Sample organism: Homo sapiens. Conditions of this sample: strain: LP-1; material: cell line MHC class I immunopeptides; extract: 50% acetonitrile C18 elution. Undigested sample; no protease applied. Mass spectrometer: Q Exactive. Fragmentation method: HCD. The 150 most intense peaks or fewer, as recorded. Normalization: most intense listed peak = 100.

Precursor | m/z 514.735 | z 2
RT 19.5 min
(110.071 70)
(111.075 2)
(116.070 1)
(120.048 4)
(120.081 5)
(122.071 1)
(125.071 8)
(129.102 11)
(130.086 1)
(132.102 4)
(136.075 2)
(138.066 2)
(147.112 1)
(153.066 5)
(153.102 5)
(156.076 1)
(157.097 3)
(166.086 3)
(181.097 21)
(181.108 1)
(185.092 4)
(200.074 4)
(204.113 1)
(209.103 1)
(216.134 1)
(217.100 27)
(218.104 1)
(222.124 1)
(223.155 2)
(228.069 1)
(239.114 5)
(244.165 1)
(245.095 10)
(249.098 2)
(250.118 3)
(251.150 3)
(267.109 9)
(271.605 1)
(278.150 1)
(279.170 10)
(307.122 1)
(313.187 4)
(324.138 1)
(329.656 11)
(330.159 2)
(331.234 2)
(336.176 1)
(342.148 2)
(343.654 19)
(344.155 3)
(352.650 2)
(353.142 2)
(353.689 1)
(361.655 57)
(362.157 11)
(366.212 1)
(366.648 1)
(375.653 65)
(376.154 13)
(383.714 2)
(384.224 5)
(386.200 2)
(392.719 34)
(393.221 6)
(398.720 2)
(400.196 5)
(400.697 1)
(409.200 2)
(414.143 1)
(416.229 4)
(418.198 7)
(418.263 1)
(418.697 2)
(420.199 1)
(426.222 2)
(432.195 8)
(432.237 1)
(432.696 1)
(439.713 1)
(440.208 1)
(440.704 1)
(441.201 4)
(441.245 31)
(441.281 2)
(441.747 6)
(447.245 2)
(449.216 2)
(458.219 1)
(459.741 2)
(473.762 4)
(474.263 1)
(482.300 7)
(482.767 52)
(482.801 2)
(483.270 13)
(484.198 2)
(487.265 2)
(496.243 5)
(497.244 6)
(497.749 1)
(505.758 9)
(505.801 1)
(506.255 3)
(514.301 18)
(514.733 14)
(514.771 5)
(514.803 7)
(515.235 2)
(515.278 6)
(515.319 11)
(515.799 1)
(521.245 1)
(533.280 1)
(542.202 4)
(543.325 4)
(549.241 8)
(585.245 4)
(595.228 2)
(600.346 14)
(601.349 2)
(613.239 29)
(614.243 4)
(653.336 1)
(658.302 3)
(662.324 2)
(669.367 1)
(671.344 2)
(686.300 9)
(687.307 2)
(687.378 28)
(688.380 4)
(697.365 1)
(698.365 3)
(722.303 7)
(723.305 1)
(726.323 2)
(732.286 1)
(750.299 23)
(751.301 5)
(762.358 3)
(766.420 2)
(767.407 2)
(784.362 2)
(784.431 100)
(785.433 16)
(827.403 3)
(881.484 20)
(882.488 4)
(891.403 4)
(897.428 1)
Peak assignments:
ion	m/z
y1 +F	166.086
y2 +I	279.170
y3 +H	416.229
y4 +A	487.265
y6 +M(ox)Q	762.358
y7 +E	891.403
b2 +HE	267.109
b3 +M(ox)	414.143
b4 +Q	542.202
b4^2+	271.605
b5 +A	613.239
b5^2+	307.122
b6 +H	750.299
b6^2+	375.653
b7^2+ +I	432.195
y6-CH4SO	698.365
y7-CH4SO	827.403
b2-H2O	249.098
b5-CH4SO	549.241
b5-H2O	595.228
b6-CH4SO	686.300
b6-H2O	732.286
b6-H2O^2+	366.648
a2	239.114
a5	585.245
a6	722.303
prec^2+	514.733
int(M(ox)QAH)	484.198
H immonium	110.071
F immonium	120.081
H immonium isotope	111.075
b6^2+ isotope	376.154
b7^2+ isotope	432.696
prec^2+ isotope	515.235
b5 isotope	614.243
b6-CH4SO isotope	687.307
a6 isotope	723.305
b6 isotope	751.301
Call: HEM(ox)QAHIF - 0.99
Formula: C45H65N13O13S | Backbone bonds with an ion: 7 of 7 | Taxon: Homo sapiens | Measured neutral mass: 1027.455 Da